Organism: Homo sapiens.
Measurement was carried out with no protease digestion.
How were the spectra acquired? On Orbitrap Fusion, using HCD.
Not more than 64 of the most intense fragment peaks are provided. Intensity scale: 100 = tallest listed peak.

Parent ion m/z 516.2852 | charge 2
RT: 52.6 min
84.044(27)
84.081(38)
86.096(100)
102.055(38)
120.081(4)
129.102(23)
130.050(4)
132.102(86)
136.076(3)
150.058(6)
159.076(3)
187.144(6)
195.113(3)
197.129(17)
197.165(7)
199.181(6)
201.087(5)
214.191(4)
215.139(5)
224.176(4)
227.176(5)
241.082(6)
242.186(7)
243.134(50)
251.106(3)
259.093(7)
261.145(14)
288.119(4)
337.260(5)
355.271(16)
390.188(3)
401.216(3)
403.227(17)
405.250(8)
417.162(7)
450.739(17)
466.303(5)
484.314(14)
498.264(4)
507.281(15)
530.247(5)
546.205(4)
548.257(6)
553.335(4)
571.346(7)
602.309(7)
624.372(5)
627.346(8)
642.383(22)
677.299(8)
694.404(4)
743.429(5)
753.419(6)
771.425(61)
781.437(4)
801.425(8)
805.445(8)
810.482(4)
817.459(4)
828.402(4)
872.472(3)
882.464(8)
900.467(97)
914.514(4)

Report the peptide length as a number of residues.
It has 9 residues.

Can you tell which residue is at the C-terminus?
Leucine or isoleucine (L/I).

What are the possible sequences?
#1 KLIESAEEL, confident, 99%

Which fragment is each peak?
Imm-E-H2O 84.044 | Imm-K-NH3 84.081 | Imm-L/I 86.096 | Imm-E 102.055 | y1 132.102 | int SA 159.076 | int LI-CO 199.181 | int AE 201.087 | a2 214.191 | b2-H2O 224.176 | int LI 227.176 | int EE-H2O 241.082 | b2 242.186 | y2-H2O 243.134 | int EE 259.093 | y2 261.145 | int ESA 288.119 | b3-H2O 337.260 | b3 355.271 | y3 390.188 | int ESAE 417.162 | b8++ 450.739 | b4-H2O 466.303 | b4 484.314 | p-H2O++ 507.281 | y5-H2O 530.247 | y5 548.257 | b5-H2O 553.335 | b5 571.346 | b6-H2O 624.372 | b6 642.383 | y6 677.299 | a7 743.429 | b7-H2O 753.419 | b7 771.425 | a8 872.472 | b8-H2O 882.464 | b8 900.467